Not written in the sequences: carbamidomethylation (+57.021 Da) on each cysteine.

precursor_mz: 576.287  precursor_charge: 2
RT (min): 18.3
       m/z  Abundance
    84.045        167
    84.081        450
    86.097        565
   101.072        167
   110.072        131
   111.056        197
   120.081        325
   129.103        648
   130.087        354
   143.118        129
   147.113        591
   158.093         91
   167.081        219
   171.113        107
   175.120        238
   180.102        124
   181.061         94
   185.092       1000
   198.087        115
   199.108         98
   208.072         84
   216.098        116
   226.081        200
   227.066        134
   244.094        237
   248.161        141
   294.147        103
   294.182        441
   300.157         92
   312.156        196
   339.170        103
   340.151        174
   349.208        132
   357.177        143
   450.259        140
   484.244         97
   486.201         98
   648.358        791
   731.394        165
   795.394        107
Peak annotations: 84.045 -> immonium Q-NH3, 84.081 -> immonium K-NH3, 86.097 -> immonium L/I, 101.072 -> a1, 129.103 -> y1-H2O, 130.087 -> y1-NH3, 147.113 -> y1, 171.113 -> int PT-CO, 199.108 -> int PT, 216.098 -> a2, 226.081 -> b2-H2O, 227.066 -> b2-NH3, 244.094 -> b2, 248.161 -> y2, 300.157 -> int PTT, 339.170 -> b3-H2O, 340.151 -> b3-NH3, 349.208 -> y3, 357.177 -> b3, 450.259 -> y4, 486.201 -> b4-H2O, 648.358 -> y6, 731.394 -> y7-CH4SO, 795.394 -> y7
Peptide: QDIM[+15.9949]PTTTTK (99%)
Molecular formula: C47H82N12O19S
Calculated monoisotopic mass: 1150.5540 Da
Matched intensity: 62%
Protein match: Stonin-2 (STON2, Q8WXE9)
Residues: 629-638
Measured neutral mass: 1150.559 Da
Residues the ladder does not order: Q1-D2, P5-T6

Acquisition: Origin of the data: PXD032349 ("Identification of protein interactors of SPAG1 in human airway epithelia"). Species of origin: Homo sapiens. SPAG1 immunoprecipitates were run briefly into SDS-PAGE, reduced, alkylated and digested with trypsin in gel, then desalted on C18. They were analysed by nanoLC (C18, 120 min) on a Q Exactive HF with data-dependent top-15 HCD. Digest: trypsin. Data were collected with HCD fragmentation on Q Exactive HF.